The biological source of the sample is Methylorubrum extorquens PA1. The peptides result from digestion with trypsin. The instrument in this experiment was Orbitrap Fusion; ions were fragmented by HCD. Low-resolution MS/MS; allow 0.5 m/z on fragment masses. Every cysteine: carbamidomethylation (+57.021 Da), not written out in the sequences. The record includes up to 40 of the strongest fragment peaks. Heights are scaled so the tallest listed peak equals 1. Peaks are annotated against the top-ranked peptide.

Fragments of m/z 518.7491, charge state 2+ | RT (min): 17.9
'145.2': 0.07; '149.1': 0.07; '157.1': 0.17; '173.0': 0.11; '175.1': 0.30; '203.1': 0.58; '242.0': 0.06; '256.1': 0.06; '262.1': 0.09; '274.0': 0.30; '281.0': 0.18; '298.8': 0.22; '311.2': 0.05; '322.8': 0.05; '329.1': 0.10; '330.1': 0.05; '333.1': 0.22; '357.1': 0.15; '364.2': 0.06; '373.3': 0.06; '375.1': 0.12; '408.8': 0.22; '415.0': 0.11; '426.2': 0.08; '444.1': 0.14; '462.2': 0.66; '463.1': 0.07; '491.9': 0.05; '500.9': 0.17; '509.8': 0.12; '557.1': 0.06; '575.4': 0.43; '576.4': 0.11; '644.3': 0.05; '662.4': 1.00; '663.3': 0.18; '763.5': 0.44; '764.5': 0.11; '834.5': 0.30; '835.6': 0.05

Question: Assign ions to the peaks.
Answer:
* 157.1 = y1-18
* 175.1 = y1 or a2
* 203.1 = b2
* 256.1 = b3-18
* 262.1 = y2
* 274.0 = b3
* 322.8 = y6-18^2
* 333.1 = y3
* 357.1 = b4-18
* 373.3 = y7-18^2
* 375.1 = b4
* 408.8 = y8-18^2
* 444.1 = b5-18 or y4-18
* 462.2 = y4 or b5
* 509.8 = precursor-18^2
* 575.4 = y5
* 576.4 = y5 isotope
* 644.3 = y6-18
* 662.4 = y6
* 663.3 = y6 isotope
* 763.5 = y7
* 764.5 = y7 isotope
* 834.5 = y8
* 835.6 = y8 isotope

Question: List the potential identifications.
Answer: {"SDATSIEASR": 0.99}

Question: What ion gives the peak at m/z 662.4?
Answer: m/z 662.4 is labelled y6, which refers to the last 6 residues (SIEASR), charge 1+.

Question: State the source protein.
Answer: DUF4142 domain-containing protein (KEC54_27195, A0AAX3WEM0), residues 53 to 62; it is shared, with other genes numbering 1.

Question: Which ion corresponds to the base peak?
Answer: At m/z 662.4: y6, corresponding to the last 6 residues (SIEASR), charge 1+.

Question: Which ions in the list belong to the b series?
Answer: b2, b3 and b4.